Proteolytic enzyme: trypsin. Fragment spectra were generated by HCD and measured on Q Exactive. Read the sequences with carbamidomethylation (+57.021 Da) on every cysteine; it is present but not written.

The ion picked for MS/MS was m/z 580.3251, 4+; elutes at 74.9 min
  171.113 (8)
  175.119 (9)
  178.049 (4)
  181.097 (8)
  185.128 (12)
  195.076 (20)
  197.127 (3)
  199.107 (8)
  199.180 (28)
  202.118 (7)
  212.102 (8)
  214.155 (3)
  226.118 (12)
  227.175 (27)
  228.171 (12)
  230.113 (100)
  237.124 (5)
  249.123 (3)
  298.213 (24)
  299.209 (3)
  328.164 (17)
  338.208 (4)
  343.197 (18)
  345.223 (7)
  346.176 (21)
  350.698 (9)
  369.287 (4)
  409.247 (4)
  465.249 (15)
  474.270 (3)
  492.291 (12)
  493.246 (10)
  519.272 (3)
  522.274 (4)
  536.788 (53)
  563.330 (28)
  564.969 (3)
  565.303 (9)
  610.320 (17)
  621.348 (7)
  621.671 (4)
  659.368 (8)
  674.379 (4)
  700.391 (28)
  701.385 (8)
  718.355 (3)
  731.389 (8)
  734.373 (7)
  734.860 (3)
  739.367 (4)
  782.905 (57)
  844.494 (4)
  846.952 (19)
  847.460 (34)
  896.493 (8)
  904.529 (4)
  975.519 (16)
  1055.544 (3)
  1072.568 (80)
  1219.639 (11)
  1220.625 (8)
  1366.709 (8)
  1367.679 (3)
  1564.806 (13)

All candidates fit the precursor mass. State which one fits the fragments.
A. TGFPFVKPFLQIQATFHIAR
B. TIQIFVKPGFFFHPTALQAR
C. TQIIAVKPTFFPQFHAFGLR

C; TQIIAVKPTFFPQFHAFGLR. For the b and y ions, the match counts are 2 for A, 5 for B and 24 for C.

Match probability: 0.99
Ion assignments: 171.113: internal AV | 175.119: y1 | 181.097: internal PT-18 | 185.128: internal IA | 199.107: internal PT | 199.180: internal II-28 | 202.118: a2 | 212.102: b2-18 | 226.118: internal PQ | 227.175: internal II | 228.171: internal VK | 230.113: b2 | 249.123: internal TF | 298.213: internal IIA | 299.209: internal AVK | 328.164: internal PTF-18 | 343.197: b3 | 345.223: y3 | 346.176: internal PTF | 350.698: y6^2+ | 474.270: internal KPTF | 492.291: y4 | 493.246: internal PTFF | 522.274: y13^3+ | 536.788: y9^2+ | 563.330: y5 | 564.969: y14^3+ | 610.320: y10^2+ | 621.671: y16^3+ | 659.368: y17^3+ | 700.391: y6 | 718.355: internal PTFFPQ | 734.373: y12^2+ | 782.905: y13^2+ | 846.952: y14^2+ | 847.460: y7 | 896.493: y15^2+ | 975.519: y8 | 1055.544: y9-17 | 1072.568: y9 | 1219.639: y10 | 1366.709: y11 | 1564.806: y13